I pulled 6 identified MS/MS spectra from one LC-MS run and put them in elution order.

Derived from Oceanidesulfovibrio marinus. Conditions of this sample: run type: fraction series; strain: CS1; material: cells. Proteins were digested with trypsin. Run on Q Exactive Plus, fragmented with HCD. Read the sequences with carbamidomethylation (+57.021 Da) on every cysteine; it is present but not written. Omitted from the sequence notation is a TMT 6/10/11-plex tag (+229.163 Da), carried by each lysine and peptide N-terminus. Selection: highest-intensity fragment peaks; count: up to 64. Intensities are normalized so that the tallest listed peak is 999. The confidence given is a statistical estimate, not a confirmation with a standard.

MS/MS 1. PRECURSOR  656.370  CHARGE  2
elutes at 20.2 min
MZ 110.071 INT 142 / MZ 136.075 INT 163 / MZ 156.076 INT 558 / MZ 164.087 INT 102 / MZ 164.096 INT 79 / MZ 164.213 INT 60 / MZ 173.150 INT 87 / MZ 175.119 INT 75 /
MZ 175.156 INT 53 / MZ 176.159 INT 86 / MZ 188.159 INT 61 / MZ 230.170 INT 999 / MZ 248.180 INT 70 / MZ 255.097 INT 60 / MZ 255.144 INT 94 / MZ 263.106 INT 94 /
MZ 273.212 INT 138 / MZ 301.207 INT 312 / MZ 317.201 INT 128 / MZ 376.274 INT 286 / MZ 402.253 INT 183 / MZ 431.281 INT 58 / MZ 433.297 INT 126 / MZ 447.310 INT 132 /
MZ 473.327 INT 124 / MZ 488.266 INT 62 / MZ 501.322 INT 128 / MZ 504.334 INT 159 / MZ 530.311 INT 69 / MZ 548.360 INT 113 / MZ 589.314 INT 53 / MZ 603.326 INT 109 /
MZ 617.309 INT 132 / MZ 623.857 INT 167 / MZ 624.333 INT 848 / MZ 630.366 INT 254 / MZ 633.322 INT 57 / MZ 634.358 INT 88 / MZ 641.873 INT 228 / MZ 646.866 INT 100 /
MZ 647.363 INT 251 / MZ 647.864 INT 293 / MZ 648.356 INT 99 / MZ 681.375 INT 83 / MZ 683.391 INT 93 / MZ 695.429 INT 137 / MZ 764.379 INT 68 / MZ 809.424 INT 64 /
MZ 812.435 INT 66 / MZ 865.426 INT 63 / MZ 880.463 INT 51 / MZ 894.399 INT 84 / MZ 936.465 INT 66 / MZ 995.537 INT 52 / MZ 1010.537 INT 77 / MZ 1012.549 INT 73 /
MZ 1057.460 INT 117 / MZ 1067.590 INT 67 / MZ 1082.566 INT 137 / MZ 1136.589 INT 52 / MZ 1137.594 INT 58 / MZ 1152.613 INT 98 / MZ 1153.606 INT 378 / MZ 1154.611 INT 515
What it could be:
* SGNEFTAK (confidence 99%)
Neutral mass: 1310.725 Da
Assigned peaks: {"230.170": "tag ion", "317.201": "b1", "376.274": "y1", "447.310": "y2", "488.266": "b3", "548.360": "y3", "589.314": "a4", "617.309": "b4", "647.363": "prec-H2O++", "647.864": "prec-NH3++", "695.429": "y4", "764.379": "b5", "865.426": "b6", "936.465": "b7", "995.537": "y7"}

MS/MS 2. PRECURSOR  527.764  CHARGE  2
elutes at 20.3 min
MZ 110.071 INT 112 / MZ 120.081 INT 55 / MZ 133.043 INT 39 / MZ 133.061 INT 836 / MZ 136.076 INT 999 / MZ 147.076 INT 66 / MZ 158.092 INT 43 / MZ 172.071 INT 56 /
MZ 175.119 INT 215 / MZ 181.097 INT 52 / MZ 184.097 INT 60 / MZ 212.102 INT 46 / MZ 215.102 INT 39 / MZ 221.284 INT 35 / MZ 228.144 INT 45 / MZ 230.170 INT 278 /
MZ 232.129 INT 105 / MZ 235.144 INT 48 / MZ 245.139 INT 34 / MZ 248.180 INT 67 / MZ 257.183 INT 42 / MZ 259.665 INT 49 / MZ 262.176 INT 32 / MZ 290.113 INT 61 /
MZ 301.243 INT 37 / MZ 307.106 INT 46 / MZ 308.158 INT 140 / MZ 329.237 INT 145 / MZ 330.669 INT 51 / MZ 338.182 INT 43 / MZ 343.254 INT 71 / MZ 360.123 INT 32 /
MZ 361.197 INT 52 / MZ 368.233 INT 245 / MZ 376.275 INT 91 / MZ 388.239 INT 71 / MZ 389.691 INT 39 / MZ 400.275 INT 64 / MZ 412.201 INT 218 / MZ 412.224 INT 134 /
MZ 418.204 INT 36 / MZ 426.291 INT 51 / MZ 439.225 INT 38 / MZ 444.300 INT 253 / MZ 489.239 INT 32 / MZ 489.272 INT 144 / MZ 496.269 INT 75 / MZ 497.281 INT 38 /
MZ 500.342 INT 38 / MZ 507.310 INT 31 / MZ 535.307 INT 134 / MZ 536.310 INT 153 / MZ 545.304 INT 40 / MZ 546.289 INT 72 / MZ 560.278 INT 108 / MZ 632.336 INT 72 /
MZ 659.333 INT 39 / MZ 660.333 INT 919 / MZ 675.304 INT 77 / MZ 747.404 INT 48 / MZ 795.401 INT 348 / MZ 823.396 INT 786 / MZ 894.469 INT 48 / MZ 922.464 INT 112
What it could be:
* VCGNYVN (confidence 98%)
Neutral mass: 1053.513 Da
Assigned peaks: {"133.043": "imm. C(cam)", "133.061": "y1", "136.076": "imm. Y", "172.071": "internal GN", "215.102": "y2-NH3", "230.170": "tag ion", "232.129": "y2", "301.243": "a1", "329.237": "b1", "489.272": "b2", "546.289": "b3", "632.336": "a4", "660.333": "b4", "795.401": "a5", "823.396": "b5", "894.469": "a6", "922.464": "b6"}

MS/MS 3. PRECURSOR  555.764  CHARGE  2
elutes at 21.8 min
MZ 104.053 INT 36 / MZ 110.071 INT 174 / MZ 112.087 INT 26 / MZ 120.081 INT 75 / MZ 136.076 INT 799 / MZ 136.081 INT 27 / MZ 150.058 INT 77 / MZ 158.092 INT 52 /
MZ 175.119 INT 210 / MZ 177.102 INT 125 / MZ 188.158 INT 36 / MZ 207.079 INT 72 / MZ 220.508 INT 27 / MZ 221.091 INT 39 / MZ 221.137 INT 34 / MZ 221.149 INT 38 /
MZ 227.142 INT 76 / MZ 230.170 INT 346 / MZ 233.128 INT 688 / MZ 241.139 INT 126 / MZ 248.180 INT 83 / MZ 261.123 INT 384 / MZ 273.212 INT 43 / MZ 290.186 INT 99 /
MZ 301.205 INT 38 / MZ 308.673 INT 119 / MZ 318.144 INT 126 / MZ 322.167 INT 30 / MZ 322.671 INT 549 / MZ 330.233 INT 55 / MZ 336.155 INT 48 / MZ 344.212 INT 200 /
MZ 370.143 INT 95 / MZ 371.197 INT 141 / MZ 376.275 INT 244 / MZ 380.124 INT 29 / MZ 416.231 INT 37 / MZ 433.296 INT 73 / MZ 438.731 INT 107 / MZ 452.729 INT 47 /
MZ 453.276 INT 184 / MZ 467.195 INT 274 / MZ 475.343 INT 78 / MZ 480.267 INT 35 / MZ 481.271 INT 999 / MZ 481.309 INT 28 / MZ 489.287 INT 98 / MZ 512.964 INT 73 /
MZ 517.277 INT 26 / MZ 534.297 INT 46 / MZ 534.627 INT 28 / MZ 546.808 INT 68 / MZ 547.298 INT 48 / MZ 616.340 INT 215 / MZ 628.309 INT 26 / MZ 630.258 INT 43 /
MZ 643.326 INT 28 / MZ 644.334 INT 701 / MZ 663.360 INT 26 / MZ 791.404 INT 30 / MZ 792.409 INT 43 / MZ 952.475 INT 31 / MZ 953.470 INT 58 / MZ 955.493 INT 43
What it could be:
* NHYPYGM (confidence 99%)
Neutral mass: 1109.513 Da
Assigned peaks: {"104.053": "imm. M", "110.071": "imm. H", "136.076": "imm. Y", "150.058": "y1", "207.079": "y2", "221.091": "internal YG", "230.170": "tag ion", "233.128": "internal YP-CO", "261.123": "internal YP", "318.144": "internal PYG", "344.212": "b1", "370.143": "y3", "371.197": "b4++", "452.729": "b5++", "453.276": "a2", "467.195": "y4", "481.271": "b2", "616.340": "a3", "630.258": "y5", "644.334": "b3"}

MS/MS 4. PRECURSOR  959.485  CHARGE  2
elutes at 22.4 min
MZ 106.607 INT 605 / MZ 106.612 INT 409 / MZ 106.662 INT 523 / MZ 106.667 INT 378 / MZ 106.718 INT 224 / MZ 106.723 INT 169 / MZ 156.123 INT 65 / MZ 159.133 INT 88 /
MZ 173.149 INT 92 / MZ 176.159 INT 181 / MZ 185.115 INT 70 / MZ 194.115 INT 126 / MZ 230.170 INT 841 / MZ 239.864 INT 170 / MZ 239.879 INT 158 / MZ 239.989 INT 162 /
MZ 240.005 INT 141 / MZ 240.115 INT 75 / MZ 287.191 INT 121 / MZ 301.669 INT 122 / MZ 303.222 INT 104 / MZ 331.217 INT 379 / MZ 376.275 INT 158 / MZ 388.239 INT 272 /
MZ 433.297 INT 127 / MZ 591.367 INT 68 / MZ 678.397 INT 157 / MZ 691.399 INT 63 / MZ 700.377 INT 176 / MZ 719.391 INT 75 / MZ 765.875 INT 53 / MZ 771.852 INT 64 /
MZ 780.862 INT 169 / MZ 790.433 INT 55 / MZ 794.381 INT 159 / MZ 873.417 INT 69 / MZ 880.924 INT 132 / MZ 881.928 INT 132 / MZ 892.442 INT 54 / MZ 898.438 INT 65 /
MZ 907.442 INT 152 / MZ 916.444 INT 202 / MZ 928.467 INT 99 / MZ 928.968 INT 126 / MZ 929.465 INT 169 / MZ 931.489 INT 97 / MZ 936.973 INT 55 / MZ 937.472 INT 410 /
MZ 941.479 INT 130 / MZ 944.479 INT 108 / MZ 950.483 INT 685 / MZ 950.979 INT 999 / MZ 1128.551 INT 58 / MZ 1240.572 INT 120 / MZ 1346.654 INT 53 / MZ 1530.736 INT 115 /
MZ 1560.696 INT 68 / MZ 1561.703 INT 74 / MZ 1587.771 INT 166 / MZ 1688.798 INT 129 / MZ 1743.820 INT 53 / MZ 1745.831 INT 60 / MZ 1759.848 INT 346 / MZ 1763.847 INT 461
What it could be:
* TGPSFANANESGTGK and a sodium ion in place of a proton (+21.982 Da), position not fixed by the fragments (confidence 90%)
Neutral mass: 1916.955 Da
Assigned peaks: {"230.170": "tag ion", "303.222": "a1", "331.217": "b1", "376.275": "y1", "388.239": "b2", "433.297": "y2", "591.367": "y4", "678.397": "y5", "691.399": "a5", "719.391": "b5", "765.875": "y13++", "790.433": "b6", "794.381": "y14++", "950.483": "prec-H2O++", "950.979": "prec-NH3++", "1128.551": "y9", "1240.572": "b10", "1346.654": "y11", "1530.736": "y13", "1587.771": "y14"}

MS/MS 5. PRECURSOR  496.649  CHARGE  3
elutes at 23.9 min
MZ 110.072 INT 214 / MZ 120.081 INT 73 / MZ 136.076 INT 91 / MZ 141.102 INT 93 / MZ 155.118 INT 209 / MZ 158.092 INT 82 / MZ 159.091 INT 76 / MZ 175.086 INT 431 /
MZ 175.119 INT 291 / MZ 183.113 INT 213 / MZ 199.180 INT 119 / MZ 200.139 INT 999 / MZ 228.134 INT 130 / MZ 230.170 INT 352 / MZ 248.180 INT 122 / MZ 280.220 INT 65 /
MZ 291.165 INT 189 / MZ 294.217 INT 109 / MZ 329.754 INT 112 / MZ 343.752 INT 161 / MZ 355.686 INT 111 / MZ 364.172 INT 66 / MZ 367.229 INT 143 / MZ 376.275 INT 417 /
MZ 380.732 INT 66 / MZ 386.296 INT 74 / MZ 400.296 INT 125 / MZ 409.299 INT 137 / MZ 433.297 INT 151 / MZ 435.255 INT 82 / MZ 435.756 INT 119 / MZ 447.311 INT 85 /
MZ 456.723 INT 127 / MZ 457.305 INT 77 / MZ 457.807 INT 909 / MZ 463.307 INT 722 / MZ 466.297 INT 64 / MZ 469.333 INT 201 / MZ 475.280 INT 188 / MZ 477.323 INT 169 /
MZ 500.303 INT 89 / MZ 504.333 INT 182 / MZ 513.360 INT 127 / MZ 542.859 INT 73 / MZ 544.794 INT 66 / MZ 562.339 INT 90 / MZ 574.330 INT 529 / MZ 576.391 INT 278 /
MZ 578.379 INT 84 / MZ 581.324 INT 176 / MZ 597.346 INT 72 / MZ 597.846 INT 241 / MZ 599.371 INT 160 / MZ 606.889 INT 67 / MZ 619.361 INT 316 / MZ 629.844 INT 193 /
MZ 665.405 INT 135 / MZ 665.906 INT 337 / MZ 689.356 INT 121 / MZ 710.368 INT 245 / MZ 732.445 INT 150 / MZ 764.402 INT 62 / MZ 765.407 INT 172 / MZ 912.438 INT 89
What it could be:
* KVIN(deam)GLAGTR (confidence 99%)
Neutral mass: 1486.925 Da
Assigned peaks: {"158.092": "y1-NH3", "175.119": "y1", "230.170": "tag ion", "294.217": "b1++", "343.752": "b2++", "400.296": "b3++", "457.807": "b4++", "542.859": "b6++", "574.330": "y6", "578.379": "b7++", "606.889": "b8++", "689.356": "y7"}

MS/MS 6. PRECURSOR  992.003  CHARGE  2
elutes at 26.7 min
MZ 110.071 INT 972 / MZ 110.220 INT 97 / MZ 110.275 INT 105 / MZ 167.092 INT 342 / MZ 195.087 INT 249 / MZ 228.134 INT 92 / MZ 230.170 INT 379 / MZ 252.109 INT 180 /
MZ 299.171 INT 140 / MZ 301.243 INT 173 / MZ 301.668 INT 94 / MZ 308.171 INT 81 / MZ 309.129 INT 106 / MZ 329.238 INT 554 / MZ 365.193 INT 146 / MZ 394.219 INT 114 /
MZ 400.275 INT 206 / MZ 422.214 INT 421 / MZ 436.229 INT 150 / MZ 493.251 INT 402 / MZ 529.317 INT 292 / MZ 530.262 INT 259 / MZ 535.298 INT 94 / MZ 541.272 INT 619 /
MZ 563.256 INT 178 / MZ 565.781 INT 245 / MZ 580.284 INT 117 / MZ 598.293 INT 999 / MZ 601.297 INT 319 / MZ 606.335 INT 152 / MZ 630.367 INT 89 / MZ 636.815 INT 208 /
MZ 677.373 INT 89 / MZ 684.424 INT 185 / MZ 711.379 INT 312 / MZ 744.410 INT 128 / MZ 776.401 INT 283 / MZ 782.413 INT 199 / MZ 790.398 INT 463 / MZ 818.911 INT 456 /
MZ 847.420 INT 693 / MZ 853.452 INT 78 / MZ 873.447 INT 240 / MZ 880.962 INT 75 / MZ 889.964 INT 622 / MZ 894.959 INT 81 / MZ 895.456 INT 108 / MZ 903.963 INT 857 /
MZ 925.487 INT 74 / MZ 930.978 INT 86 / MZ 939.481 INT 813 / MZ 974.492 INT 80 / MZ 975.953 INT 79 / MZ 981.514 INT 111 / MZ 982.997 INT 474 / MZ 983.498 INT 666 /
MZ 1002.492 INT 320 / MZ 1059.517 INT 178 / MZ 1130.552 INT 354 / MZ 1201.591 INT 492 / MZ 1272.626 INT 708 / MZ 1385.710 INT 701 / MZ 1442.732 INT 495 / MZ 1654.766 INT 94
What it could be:
* VAETNEEGAAAIGHGGLAS (confidence 99%)
Neutral mass: 1981.991 Da
Assigned peaks: {"110.071": "imm. H", "167.092": "internal GH-CO", "195.087": "internal GH", "228.134": "internal GGL", "230.170": "tag ion", "252.109": "internal GHG", "299.171": "internal GGLA", "301.243": "a1", "308.171": "internal IGH", "309.129": "internal GHGG", "329.238": "b1", "365.193": "internal IGHG", "400.275": "b2", "529.317": "b3", "541.272": "y6", "580.284": "y7-H2O", "598.293": "y7", "630.367": "b4", "711.379": "y8", "744.410": "b5", "782.413": "y9", "790.398": "b14++", "818.911": "b15++", "847.420": "b16++", "853.452": "y10", "873.447": "b6", "894.959": "b17-H2O++", "895.456": "b17-NH3++", "903.963": "b17++", "939.481": "b18++", "974.492": "a7", "981.514": "y12", "982.997": "prec-H2O++", "983.498": "prec-H2O++ isotope", "1002.492": "b7", "1059.517": "b8", "1130.552": "b9", "1201.591": "b10", "1272.626": "b11", "1385.710": "b12", "1442.732": "b13", "1654.766": "y18"}